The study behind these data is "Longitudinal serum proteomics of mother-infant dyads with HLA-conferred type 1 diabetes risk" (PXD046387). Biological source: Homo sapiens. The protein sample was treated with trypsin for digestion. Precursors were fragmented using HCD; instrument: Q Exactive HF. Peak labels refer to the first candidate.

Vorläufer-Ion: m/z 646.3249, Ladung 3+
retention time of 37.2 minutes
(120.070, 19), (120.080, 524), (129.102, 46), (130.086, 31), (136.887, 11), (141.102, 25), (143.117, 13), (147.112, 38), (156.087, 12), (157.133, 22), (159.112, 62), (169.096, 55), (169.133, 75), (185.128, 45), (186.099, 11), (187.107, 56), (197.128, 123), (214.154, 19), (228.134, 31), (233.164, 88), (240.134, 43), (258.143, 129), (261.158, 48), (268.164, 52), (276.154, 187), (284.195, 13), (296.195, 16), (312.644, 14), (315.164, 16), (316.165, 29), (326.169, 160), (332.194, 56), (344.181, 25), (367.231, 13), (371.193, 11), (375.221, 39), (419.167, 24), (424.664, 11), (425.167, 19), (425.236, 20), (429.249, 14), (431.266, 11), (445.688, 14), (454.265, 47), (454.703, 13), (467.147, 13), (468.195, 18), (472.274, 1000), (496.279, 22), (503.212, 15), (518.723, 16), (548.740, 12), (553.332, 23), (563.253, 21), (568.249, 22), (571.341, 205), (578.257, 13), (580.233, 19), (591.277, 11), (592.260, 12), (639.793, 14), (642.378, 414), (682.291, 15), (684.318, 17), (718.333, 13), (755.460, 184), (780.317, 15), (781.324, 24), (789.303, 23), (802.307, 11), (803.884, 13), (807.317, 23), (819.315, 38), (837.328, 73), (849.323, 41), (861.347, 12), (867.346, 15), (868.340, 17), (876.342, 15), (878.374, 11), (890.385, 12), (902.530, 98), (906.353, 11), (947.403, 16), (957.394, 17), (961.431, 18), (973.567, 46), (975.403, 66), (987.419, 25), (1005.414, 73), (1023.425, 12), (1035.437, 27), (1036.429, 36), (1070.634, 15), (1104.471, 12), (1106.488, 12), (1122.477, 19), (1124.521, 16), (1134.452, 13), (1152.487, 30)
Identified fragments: -
Likeliest peptide: no reliable match